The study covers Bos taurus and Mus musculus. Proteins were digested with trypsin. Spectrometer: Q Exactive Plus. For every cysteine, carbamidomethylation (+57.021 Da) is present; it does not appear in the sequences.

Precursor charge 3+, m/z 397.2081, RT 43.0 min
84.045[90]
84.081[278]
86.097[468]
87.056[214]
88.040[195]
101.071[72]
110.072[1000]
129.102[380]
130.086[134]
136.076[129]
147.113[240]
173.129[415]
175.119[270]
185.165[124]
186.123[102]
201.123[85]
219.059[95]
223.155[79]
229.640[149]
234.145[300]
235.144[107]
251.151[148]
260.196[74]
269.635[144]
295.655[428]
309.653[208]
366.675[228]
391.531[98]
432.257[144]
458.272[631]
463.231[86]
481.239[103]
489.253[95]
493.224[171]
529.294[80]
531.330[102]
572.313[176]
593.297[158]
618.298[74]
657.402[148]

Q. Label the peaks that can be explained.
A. E-H2O immonium 84.05, L/I immonium 86.10, N immonium 87.06, H immonium 110.07, y1 175.12, a2 223.16, y4++ 229.64, b2 251.15, b5++ 309.65, b6++ 366.68, precursor-NH3+++ 391.53, y4 458.27, b4-H2O 463.23, b4 481.24, y5 572.31, b5 618.30

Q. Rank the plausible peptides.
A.
* HLETHNPVSR | 99%

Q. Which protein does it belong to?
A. Laminin subunit alpha-5 (Lama5, Q61001, Mus musculus), residues 1772 to 1781 (shared; other genes: 1).

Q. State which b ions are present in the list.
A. b2, b4, b5 and b6.

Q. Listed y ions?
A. y1, y4 and y5.

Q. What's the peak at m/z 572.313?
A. The ion y5 gives the peak at m/z 572.313; it corresponds to the last 5 residues (NPVSR), charge 1+.